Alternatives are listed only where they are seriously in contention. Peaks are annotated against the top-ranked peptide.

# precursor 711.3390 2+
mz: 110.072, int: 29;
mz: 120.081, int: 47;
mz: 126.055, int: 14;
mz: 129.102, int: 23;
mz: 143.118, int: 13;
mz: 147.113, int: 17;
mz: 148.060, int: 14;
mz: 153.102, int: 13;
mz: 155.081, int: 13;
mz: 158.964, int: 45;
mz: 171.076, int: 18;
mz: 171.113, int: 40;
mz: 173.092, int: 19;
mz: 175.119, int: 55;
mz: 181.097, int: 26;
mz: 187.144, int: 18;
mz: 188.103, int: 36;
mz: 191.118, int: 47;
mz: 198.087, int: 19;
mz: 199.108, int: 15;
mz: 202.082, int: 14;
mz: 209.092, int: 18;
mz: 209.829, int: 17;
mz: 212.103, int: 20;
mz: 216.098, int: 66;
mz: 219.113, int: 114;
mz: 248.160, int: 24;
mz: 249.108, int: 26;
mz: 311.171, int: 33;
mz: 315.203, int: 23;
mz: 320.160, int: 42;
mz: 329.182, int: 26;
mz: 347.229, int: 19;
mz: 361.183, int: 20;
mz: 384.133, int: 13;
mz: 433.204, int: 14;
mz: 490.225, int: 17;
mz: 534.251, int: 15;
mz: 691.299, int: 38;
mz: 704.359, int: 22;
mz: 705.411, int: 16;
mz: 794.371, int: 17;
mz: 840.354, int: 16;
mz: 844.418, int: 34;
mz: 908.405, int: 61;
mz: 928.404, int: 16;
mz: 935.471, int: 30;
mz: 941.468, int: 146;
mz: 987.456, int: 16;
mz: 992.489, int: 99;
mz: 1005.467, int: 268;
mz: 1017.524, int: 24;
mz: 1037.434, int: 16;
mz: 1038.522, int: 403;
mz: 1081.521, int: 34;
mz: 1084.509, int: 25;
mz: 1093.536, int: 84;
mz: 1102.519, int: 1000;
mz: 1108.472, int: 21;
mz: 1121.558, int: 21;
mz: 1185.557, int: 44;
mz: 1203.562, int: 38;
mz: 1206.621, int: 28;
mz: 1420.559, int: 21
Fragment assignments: 175.119 y1 +R | 361.183 y3 +AD | 490.225 y4 +E | 704.359 y6 +TI | 908.405 y8 +GM(ox) | 1005.467 y9 +P | 1102.519 y10 +P | 1203.562 y11 +T | 219.113 b2 +FA | 320.160 b3 +T | 844.418 y8-64 | 941.468 y9-64 | 987.456 y9-18 | 1038.522 y10-64 | 1084.509 y10-18 | 1185.557 y11-18 | 191.118 a2 | 155.081 internal PG | 171.113 internal TP-28 | 173.092 internal AT | 181.097 internal TP-18 | 199.108 internal TP | 120.081 immonium F
Proposed sequence: FATPPGM(ox)TIEADR
How sure: almost certain, 99%
Modified residues: oxidation on M7; Elemental formula: C61H96N16O21S; Precursor error: -1.6 ppm; Share of listed intensity explained: 70%; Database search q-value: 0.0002; Source protein: histidine kinase (NVIE_005590, A0A060HDF3); Measured neutral mass: 1420.663 Da

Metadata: The origin of the sample is Nitrososphaera viennensis EN76. The protease used was trypsin. What were the spectra measured on? Q Exactive HF. The software merged each recognised isotope cluster into one peak at charge 1.